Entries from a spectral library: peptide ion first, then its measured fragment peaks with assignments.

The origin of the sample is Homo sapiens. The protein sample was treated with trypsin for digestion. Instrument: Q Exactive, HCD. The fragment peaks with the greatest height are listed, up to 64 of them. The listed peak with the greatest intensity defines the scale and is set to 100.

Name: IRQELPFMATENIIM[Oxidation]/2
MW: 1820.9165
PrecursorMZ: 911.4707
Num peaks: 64
120.081 18 imm F
129.103 12
130.065 10
166.053 67 y1
199.182 10
200.140 13 internal NI-CO
215.139 10 y2-CH4SO
218.233 14
228.134 14 internal NI
231.098 12 internal TE
244.094 11 internal EN
245.129 10 internal PF
253.167 7 b2-NH3
270.193 8 b2
279.138 79 y2
345.141 22 internal TEN
357.180 7 internal ENI
416.174 7
458.223 10 internal TENI
506.263 6 y4
508.778 8
516.269 7
527.295 40 b4
529.268 7
544.293 9
585.315 8 b10-H2O^2+
585.813 9 b10-NH3^2+
593.301 7
594.814 7
612.384 8 a5
640.378 100 b5
649.832 8 b11-H2O^2+
650.335 11 b11-NH3^2+
697.675 8
707.357 15 b12-NH3^2+
715.856 10 b12^2+
716.356 15 b12^2+ isotope
724.356 20
772.395 11 b13^2+
772.902 32
780.393 8
780.896 22
791.340 13
807.326 7
884.503 27 b7
893.534 9
920.419 8 y8-H2O
987.544 8 a8
1015.534 24 b8
1017.527 9
1032.539 9
1058.580 8 a9
1086.578 25 b9
1087.583 27 b9 isotope
1088.564 6
1188.614 7
1316.661 12 b11
1317.675 16 b11 isotope
1430.722 19 b12
1431.696 26
1515.797 13
1516.802 30
1517.784 10
1544.794 19
Conf.: 99%

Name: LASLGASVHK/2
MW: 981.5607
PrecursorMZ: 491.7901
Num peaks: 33
110.071 38 imm H
120.081 22
122.075 9
129.102 20 y1-H2O
136.076 39
147.113 20 y1
157.134 78 a2
159.075 8 internal AS
169.134 10
173.128 33 internal SL-CO
175.119 22
185.129 72 b2
197.163 8
201.124 11 internal SL
215.139 10
215.415 8
218.532 30
248.168 10
254.149 32 b3-H2O
266.160 10 y2-H2O
272.159 40 b3
284.171 36 y2
311.173 9
324.260 9
383.238 12 y3
399.727 30 y8^2+
541.305 16 y5
598.330 100 y6
652.339 12
711.410 29 y7
798.445 89 y8
869.487 26 y9
870.506 10
Conf.: 99%